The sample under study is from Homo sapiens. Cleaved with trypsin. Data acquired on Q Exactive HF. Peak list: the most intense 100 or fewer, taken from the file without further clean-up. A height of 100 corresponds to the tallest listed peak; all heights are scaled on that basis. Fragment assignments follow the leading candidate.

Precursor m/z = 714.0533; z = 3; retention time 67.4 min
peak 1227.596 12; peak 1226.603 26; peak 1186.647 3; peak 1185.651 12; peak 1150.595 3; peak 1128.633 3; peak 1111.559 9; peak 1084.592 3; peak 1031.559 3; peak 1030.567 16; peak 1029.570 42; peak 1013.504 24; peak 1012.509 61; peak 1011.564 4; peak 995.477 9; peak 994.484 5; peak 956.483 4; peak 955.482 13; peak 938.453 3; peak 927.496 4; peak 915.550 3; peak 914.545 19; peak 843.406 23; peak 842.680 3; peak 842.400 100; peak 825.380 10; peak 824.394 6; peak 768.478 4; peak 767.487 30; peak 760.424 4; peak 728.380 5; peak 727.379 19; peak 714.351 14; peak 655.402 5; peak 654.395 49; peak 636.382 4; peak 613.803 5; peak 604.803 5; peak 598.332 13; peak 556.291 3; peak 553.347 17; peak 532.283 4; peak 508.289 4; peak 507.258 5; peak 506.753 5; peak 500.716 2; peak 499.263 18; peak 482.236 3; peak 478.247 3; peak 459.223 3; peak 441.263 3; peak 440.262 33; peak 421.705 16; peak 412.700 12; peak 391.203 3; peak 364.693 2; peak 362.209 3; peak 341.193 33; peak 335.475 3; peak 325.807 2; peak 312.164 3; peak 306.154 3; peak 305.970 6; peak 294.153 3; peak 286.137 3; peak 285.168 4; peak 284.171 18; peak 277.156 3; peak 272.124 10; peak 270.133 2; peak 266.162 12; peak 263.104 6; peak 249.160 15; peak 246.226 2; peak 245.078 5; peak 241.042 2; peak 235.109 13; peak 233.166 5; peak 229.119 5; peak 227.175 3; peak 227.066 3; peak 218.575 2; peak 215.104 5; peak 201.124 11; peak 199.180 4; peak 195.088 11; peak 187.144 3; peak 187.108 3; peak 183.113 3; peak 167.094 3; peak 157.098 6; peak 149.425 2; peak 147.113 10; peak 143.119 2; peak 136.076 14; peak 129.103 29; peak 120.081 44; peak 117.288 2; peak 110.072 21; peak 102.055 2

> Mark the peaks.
{"147.113": "y1", "284.171": "y2", "341.193": "y3", "440.262": "y4", "553.347": "y5", "654.395": "y6", "767.487": "y7", "914.545": "y8", "1029.570": "y9", "1128.633": "y10", "1185.651": "y11", "285.168": "b2", "499.263": "b4", "598.332": "b5", "727.379": "b6", "842.400": "b7", "421.705": "b7(2+)", "955.482": "b8", "478.247": "b8(2+)", "1012.509": "b9", "506.753": "b9(2+)", "556.291": "b10(2+)", "1226.603": "b11", "613.803": "b11(2+)", "129.103": "y1-H2O", "266.162": "y2-H2O", "636.382": "y6-H2O", "1011.564": "y9-H2O", "482.236": "b4-NH3", "824.394": "b7-H2O", "825.380": "b7-NH3", "412.700": "b7-H2O(2+)", "938.453": "b8-NH3", "994.484": "b9-H2O", "995.477": "b9-NH3", "604.803": "b11-H2O(2+)", "927.496": "a8", "157.098": "int. GV", "167.094": "int. GH-CO", "187.108": "int. VD-CO", "195.088": "int. GH", "201.124": "int. VE-CO", "215.104": "int. VD", "227.066": "int. ED-H2O", "229.119": "int. VE", "235.109": "int. DF-CO", "245.078": "int. ED", "263.104": "int. DF", "272.124": "int. GVD", "286.137": "int. DLG", "362.209": "int. FLT", "102.055": "immonium E", "110.072": "immonium H", "120.081": "immonium F", "441.263": "y4 isotope", "507.258": "b9(2+) isotope", "655.402": "y6 isotope", "728.380": "b6 isotope", "843.406": "b7 isotope", "915.550": "y8 isotope", "956.483": "b8 isotope", "1013.504": "b9 isotope", "1030.567": "y9 isotope", "1186.647": "y11 isotope", "1227.596": "b11 isotope"}

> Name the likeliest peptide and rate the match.
QRVDVEDLGVDFLTIVGHK
Assignment confidence: firm, 99%

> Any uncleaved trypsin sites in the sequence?
1 skipped, after R2.

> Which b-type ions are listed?
b2, b4, b5, b6, b7, b8, b9, b10 and b11.

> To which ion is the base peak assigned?
At m/z 842.400: b7, corresponding to the first 7 residues (QRVDVED), charge 1+.